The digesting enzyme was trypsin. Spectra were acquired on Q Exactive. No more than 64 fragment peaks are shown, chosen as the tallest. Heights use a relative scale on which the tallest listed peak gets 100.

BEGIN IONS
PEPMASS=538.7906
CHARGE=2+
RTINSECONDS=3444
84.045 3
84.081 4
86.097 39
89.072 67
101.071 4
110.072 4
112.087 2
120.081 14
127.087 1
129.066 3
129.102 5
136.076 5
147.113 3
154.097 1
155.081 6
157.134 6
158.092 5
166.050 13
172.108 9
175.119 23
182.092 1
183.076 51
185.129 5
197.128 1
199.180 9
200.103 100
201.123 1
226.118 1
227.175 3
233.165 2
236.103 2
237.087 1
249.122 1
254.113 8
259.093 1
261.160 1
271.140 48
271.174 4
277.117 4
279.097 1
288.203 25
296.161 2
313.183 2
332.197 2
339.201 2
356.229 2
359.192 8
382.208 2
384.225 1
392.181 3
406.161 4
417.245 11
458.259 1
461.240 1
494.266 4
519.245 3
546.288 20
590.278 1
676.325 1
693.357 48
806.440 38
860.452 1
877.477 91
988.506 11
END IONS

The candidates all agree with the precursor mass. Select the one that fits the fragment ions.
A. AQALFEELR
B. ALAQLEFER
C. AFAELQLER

Which one? A, AQALFEELR. Matched b and y fragment ions: 10 for A, 4 for B and 2 for C.

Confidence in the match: 0.99
Annotation: 84.045 imm E-H2O, 86.097 imm L/I, 101.071 imm Q, 112.087 imm R-NH3, 120.081 imm F, 157.134 AL-CO internal, 158.092 y1-NH3, 172.108 a2, 175.119 y1, 182.092 b2-H2O, 183.076 b2-NH3, 185.129 AL internal, 200.103 b2, 233.165 LF-CO internal, 249.122 FE-CO internal, 254.113 b3-NH3, 259.093 EE internal, 261.160 LF internal, 271.140 b3, 271.174 y2-NH3, 277.117 FE internal, 288.203 y2, 332.197 ALF internal, 356.229 a4, 384.225 b4, 406.161 FEE internal, 417.245 y3, 461.240 ALFE internal, 494.266 y8-H2O^2, 519.245 LFEE internal, 546.288 y4, 676.325 y5-NH3, 693.357 y5, 806.440 y6, 860.452 y7-NH3, 877.477 y7, 988.506 y8-NH3